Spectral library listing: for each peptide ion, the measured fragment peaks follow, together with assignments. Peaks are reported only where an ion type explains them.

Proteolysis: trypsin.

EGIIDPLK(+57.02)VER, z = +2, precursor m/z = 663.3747
102.055 25 a1
169.061 89 b2-H2O
175.119 213 y1
187.071 327 b2
229.118 57 int ID
272.161 110 a3
282.143 78 b3-H2O
300.155 276 b3
304.161 46 y2
395.232 31 b4-H2O
399.745 52 y6++
403.230 86 y3
457.262 33 y7++
588.346 95 y4
701.427 50 y5
798.483 999 y6
913.510 426 y7
1026.593 169 y8
Certainty: 90%

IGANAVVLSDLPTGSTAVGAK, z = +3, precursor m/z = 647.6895
143.118 356 a2
147.113 570 y1
171.113 342 b2
201.123 912 y2-NH3
218.150 427 y2
228.135 201 int AVG
275.170 249 y3
445.274 225 y5
526.298 326 b6
608.342 249 b7-NH3
625.371 310 b7
690.375 763 y8
791.425 593 y9
870.466 230 y10-H2O
888.481 999 y10
Certainty: 90%

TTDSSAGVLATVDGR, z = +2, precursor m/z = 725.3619
129.102 191 int GV-CO
157.098 133 int GV
158.092 80 y1-NH3
175.107 266 a2
185.092 203 b2-H2O
203.103 327 b2
228.136 57 int AGV
232.141 839 y2
300.119 309 b3-H2O
318.130 93 b3
347.165 53 y3
446.237 88 y4
547.285 316 y5
602.246 55 b7-H2O
618.319 506 y6
701.307 51 b8-H2O
731.405 914 y7
830.469 152 y8
887.497 999 y9
958.538 441 y10
1045.574 351 y11
1132.580 190 y12
1247.613 284 y13
Certainty: 99%

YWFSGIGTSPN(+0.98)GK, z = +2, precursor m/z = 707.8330
120.080 493 immonium F
129.102 203 y1-H2O
130.087 48 y1-NH3
136.075 999 immonium Y
147.113 158 y1
159.091 65 immonium W
171.112 57 int GI
204.134 67 y2
322.154 329 a2
350.149 330 b2
398.200 55 y4-H2O
416.212 304 y4
503.244 59 y5
661.315 133 y7
918.441 48 y10
1065.508 208 y11
Certainty: 95%